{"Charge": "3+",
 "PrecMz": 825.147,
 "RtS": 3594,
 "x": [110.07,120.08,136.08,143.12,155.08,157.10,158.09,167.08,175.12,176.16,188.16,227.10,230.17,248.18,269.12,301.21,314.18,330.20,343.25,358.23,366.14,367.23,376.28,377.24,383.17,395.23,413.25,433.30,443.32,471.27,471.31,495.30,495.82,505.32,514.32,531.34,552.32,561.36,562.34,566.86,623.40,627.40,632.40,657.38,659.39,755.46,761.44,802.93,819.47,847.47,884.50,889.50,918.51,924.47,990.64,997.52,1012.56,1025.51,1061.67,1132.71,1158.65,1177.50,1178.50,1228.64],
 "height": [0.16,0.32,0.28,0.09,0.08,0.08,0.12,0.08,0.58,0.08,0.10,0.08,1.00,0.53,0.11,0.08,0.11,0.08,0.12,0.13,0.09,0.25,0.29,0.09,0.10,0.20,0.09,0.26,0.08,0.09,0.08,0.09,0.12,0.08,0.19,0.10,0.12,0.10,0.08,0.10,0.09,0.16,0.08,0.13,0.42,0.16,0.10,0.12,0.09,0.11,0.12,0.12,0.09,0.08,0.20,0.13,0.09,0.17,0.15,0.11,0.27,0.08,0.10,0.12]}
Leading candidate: (tmt)-LGNLQEGASELAAGAK(tmt)EK(tmt)
Assignment confidence: 99%
Competing matches: none
Calculated mass: 2472.4156 Da | Share of listed intensity explained: 32% | Bonds covered: 12 of 17 | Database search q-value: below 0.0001 | Neutral mass: 2472.419 Da | Order not shown by the fragments: G2-N3, G7-A8, S9-E10, G14-K16
Peaks accounted for:
whole tag	230.17
b1	343.25
y1	376.28
y5++	495.82
y2	505.32
b3	514.32
y6++	531.34
y7++	566.86
y8++	623.40
b4	627.40
b5	755.46
prec-NH3+++	819.47
b6	884.50
y5	990.64
b8	1012.56
y6	1061.67
y7	1132.71
b10	1228.64
Likely also present: (tmt)-ALFAEQPSLIAPGGNAYTNRR [z=3] - y1 175.12, b3 561.36, b4 632.40, b5 761.44, b6 889.50

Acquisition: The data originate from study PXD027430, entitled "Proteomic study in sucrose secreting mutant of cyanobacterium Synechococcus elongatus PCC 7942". The sample material stems from Synechococcus elongatus PCC 7942 = FACHB-805. Sample details: strain: PCC 7942. Enzyme: trypsin. What were the spectra measured on? Q Exactive HF.